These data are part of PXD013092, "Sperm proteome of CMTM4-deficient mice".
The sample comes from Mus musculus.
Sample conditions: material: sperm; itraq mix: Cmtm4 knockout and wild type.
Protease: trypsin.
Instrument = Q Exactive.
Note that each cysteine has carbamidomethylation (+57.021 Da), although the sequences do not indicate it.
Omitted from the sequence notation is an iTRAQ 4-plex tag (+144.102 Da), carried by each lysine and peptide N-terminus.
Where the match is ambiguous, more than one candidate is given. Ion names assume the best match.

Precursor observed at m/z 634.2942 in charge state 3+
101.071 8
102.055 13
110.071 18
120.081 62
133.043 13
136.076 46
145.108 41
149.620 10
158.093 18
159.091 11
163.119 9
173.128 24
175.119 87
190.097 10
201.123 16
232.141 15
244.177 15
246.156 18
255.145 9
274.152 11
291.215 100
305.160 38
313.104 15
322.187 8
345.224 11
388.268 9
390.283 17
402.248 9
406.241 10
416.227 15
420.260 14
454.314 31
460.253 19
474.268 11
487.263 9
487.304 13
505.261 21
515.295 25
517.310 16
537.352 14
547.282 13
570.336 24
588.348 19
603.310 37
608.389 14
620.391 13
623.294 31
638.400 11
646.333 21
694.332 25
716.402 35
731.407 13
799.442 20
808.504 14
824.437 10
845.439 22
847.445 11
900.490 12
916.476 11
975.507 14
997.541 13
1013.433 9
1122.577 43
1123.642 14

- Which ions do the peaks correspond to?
  291.215: y1 | 406.241: y2 | 623.294: y4 | 694.332: y5 | 246.156: b1 | 345.224: b2 | 474.268: b3 | 603.310: b4 | 716.402: b5 | 845.439: b6 | 916.476: b7 | 102.055: imm(E) | 133.043: imm(C(cam)) | 145.108: cleaved tag

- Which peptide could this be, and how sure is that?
  1. TVEEIEACMAGCDK	99%

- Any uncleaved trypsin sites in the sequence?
  None.

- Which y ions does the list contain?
  y1, y2, y4 and y5.